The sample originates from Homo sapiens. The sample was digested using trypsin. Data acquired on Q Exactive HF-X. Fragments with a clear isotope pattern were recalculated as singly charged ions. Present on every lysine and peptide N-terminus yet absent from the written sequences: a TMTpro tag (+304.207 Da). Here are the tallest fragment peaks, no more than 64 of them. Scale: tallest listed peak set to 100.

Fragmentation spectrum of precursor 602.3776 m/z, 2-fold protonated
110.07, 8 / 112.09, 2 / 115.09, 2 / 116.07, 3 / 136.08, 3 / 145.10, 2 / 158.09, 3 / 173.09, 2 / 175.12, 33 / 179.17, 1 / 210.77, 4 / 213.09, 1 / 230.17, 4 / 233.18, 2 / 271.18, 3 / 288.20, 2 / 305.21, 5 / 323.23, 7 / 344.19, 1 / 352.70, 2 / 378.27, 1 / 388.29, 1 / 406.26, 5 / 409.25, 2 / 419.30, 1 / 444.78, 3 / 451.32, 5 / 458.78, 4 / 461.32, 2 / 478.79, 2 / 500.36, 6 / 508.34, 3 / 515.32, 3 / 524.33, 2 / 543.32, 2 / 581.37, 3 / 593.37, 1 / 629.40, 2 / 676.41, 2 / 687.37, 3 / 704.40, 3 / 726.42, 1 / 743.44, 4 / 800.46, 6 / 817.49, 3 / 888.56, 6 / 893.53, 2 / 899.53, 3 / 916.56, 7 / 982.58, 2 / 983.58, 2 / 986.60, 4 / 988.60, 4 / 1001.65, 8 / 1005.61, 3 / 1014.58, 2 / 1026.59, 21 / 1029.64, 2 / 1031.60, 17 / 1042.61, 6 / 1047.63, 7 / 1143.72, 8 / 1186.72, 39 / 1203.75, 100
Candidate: RNELVIR
Certainty: 0.99
Also possible: none found
Calculated mass: 1202.7420 Da; Precursor mass error: -1.1 ppm; Explained intensity: 54%; Backbone bonds with an ion: 6 of 6; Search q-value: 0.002; Protein match: Glucose-6-phosphate 1-dehydrogenase (G6PD, P11413); Location: 387-393; Protein's organism: Homo sapiens; Order not shown by the fragments: none
Labelled peaks: 175.12 -> y1 | 288.20 -> y2 | 500.36 -> y4 | 629.40 -> y5 | 743.44 -> y6 | 461.32 -> b1 | 704.40 -> b3 | 817.49 -> b4 | 409.25 -> b4++ | 916.56 -> b5 | 458.78 -> b5++ | 1029.64 -> b6 | 515.32 -> b6++ | 158.09 -> y1-NH3 | 271.18 -> y2-NH3 | 726.42 -> y6-NH3 | 687.37 -> b3-NH3 | 800.46 -> b4-NH3 | 899.53 -> b5-NH3 | 676.41 -> a3 | 888.56 -> a5 | 1001.65 -> a6 | 593.37 -> parent-H2O++ | 1203.75 -> parent | 112.09 -> immonium R-NH3 | 305.21 -> intact tag